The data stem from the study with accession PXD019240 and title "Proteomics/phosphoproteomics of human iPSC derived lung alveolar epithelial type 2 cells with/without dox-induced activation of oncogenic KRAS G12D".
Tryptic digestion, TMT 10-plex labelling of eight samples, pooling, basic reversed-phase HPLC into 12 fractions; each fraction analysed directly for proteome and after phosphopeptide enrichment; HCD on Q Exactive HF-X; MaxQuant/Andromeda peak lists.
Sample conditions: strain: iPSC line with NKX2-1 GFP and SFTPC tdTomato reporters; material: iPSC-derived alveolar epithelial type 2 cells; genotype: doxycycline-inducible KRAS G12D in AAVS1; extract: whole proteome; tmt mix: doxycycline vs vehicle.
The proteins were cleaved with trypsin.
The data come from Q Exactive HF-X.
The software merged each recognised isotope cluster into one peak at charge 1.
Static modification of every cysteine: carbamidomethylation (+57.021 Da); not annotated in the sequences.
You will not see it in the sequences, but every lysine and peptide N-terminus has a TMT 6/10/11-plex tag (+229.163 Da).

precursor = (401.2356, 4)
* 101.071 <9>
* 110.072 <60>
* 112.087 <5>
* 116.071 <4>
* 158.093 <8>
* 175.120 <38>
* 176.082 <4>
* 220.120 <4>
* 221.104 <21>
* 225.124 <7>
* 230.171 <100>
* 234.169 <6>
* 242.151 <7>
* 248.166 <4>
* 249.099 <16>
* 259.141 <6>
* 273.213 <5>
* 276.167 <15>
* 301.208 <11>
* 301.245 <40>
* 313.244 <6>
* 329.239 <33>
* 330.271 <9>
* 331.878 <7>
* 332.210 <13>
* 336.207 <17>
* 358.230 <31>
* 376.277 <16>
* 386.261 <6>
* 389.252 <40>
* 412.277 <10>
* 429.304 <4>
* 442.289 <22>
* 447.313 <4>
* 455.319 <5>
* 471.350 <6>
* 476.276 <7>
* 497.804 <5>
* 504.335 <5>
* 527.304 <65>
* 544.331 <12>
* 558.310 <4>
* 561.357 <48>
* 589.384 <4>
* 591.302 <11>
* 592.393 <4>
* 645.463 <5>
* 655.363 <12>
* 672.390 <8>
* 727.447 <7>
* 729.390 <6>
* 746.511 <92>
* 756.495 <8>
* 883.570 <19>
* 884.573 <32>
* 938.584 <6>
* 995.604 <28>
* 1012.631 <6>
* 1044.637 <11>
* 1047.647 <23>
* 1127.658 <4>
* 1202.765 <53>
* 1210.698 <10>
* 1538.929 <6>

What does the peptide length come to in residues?
A total of 9 residues.

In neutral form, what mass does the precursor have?
Taking the proton mass 1.00728 off the m/z and then multiplying by 4 gives 1600.913 Da.

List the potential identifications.
#1 VM(+15.99)DQHKLTR [near certain, 99%]

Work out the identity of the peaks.
230.17 cleaved tag, 746.51 y4, 527.30 b3-CH4SO, 110.07 immonium H, 301.25 a1, 389.25 y3, 175.12 y1, 329.24 b1, 442.29 y5²⁺, 883.57 y5, 276.17 y2, 655.36 b4-CH4SO, 591.30 b3, 412.28 b2-CH4SO, 101.07 immonium Q, 158.09 y1-NH3, 476.28 b2, 259.14 y2-NH3, 497.80 y6-NH3²⁺, 112.09 immonium R-NH3

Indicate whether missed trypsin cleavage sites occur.
Cleavage did not occur after K6; the total is 1.

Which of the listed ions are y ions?
y1, y2, y3, y4 and y5.

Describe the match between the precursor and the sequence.
Referenced to the computed m/z of 401.2354, the error is +0.5 ppm.